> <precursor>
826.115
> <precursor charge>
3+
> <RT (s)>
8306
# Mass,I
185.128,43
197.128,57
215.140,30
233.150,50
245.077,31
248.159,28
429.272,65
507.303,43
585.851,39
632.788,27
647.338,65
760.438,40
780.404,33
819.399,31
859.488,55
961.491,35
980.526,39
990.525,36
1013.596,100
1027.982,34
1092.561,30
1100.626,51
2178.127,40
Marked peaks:
* 248.159 = y2
* 1013.596 = y9
* 507.303 = y9++
* 1100.626 = y10
* 185.128 = b2
* 647.338 = b6
* 859.488 = b8
* 990.525 = b9
* 197.128 = int IT-H2O
* 215.140 = int IT
Hits: {"LAAYEVLVMLADSSPSNLQIITK": "high, 90%"}
Share of listed intensity explained: 51%
Bonds covered: 7 of 22
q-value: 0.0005
Residues the ladder does not order: L1-A2, A3-V6, L7-V8, L10-S13, P15-I21, T22-K23

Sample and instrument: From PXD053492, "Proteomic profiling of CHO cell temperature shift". Source organism: Cricetulus griseus. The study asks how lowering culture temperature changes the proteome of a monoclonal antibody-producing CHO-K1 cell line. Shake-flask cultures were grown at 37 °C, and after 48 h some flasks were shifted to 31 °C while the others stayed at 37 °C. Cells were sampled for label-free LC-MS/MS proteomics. Sample conditions: strain: CHO-K1 (monoclonal antibody producing); material: cells; medium: SFM-II; treatment: temperature shift to 31 °C. The sample was digested using trypsin. Data were collected with HCD fragmentation on Orbitrap Eclipse.